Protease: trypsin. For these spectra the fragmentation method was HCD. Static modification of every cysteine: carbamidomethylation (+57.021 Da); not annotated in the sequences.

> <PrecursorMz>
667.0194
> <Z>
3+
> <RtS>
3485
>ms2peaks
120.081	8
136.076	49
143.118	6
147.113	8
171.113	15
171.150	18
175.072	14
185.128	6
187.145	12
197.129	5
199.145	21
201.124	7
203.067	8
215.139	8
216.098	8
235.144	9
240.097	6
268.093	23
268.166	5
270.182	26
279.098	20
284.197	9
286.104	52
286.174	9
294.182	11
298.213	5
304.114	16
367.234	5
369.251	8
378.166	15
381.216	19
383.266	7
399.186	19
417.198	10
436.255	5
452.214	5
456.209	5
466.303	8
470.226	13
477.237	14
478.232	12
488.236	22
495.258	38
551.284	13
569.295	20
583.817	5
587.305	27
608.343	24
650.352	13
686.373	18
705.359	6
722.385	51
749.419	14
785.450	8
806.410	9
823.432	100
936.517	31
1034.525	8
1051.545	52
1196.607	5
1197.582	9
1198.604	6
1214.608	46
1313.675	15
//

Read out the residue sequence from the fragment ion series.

With a charge of 3+, the precursor at m/z 667.0194 amounts to 1998.036 Da as a neutral molecule.

Starting from water plus a proton (19.018), the y series reads from the C-terminus:
y1 147.113: +128.095 = K
y2 294.182: +147.069 = F
y3 381.216: +87.034 = S
y4 495.258: +114.042 = N
y5 608.343: +113.085 = L/I
y6 722.385: +114.042 = N
y7 823.432: +101.047 = T
y8 936.517: +113.085 = L/I
y9 1051.545: +115.028 = D
y10 1214.608: +163.063 = Y
y11 1313.675: +99.067 = V
How far from the last y ion to MH+? 685.37 = an unresolved gap

From a start of one proton (1.007), the b ions read from the N-terminal end:
b2 203.067: +202.060 = a gap (could be A + M, or D + S, in either order)
b3 304.114: +101.047 = T
b4 417.198: +113.084 = L/I
b5 488.236: +71.038 = A
b6 587.305: +99.069 = V
b7 686.373: +99.068 = V
b8 785.450: +99.077 = V

The steps fix [gap 202.060]TLAVVVYDLTNLNSFK, where a mass stands for residues that they leave open. Read L as L or I.

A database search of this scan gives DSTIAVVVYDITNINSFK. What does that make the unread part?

DS accounts for the 202.060 gap (calc. 202.059).
The peptide's calculated mass is 1998.031 Da.

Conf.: confident
Peak assignments:
ion	m/z
imm(F)	120.081
imm(Y)	136.076
AV-28 internal	143.118
y1	147.113
AV internal	171.113
VV-28 internal	171.150
a2	175.072
IA internal	185.128
TI-28 internal	187.145
TI-18 internal	197.129
VV internal	199.145
b2	203.067
TI internal	215.139
TN internal	216.098
AVV internal	270.182
YD internal	279.098
IAV internal	284.197
b3-18	286.104
y2	294.182
VVV internal	298.213
b3	304.114
AVVV internal	369.251
VYD internal	378.166
y3	381.216
IAVV internal	383.266
b4-18	399.186
b4	417.198
b5-18	470.226
VVYD internal	477.237
y4-17	478.232
b5	488.236
y4	495.258
b6-18	569.295
b6	587.305
y5	608.343
b7	686.373
y6-17	705.359
y6	722.385
b8	785.450
y7-17	806.410
y7	823.432
y8	936.517
y9-17	1034.525
y9	1051.545
y10-18	1196.607
y10-17	1197.582
y10	1214.608
y11	1313.675